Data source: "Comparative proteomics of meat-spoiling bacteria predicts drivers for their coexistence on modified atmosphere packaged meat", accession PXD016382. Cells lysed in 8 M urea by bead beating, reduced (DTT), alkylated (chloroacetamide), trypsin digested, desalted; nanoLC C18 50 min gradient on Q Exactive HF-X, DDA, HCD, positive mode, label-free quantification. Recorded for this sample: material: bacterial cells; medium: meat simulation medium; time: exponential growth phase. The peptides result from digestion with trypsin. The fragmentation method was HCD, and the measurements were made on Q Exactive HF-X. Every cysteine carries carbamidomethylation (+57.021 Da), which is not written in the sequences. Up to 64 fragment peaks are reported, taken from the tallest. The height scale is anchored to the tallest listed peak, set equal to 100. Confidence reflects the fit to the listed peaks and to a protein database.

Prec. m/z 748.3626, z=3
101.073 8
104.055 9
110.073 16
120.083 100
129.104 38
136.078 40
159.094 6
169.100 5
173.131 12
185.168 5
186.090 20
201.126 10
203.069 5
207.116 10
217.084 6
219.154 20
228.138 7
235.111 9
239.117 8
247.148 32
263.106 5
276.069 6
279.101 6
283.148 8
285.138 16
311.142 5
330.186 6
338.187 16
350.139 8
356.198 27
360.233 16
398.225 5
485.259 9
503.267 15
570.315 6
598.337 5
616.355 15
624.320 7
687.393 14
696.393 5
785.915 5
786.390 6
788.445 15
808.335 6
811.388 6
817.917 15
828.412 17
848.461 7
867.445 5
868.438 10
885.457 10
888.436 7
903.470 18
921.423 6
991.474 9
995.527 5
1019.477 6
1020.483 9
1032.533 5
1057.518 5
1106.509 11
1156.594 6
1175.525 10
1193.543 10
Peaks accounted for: 356.198 = y(3)+ | 503.267 = y(4)+ | 616.355 = y(5)+ | 687.393 = y(6)+ | 788.445 = y(7)+ | 903.470 = y(8)+ | 186.090 = b(2)+ | 624.320 = b(6)+ | 828.412 = b(8)+ | 991.474 = b(9)+ | 1106.509 = b(10)+ | 1193.543 = b(11)+ | 201.126 = y(2)-H2O+ | 338.187 = y(3)-H2O+ | 485.259 = y(4)-H2O+ | 598.337 = y(5)-H2O+ | 885.457 = y(8)-H2O+ | 1032.533 = y(9)-H2O+ | 1020.483 = y(18)-H2O++ | 811.388 = b(8)-NH3+ | 1175.525 = b(11)-H2O+ | 203.069 = internal DS | 207.116 = internal SF-CO | 217.084 = internal DT | 228.138 = internal NL | 235.111 = internal SF | 239.117 = internal HT | 263.106 = internal FD | 279.101 = internal YD | 283.148 = internal FY-CO | 285.138 = internal FH | 311.142 = internal FY | 350.139 = internal DSF | 398.225 = internal LFH | 110.073 = H immonium | 120.083 = F immonium | 136.078 = Y immonium
Candidates:
  ANLSHTGFYDSFDTALFHTV: 0.99
Formula: C103H143N25O32
Calculated monoisotopic mass: 2242.0331 Da
Precursor mass error: +14.6 ppm
Explained intensity: 66%
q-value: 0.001
Observed mass: 2242.066 Da
Specificity: one end was not made by the enzyme
Residues the ladder does not order: A1-N2, L3-T6, G7-F8, H18-V20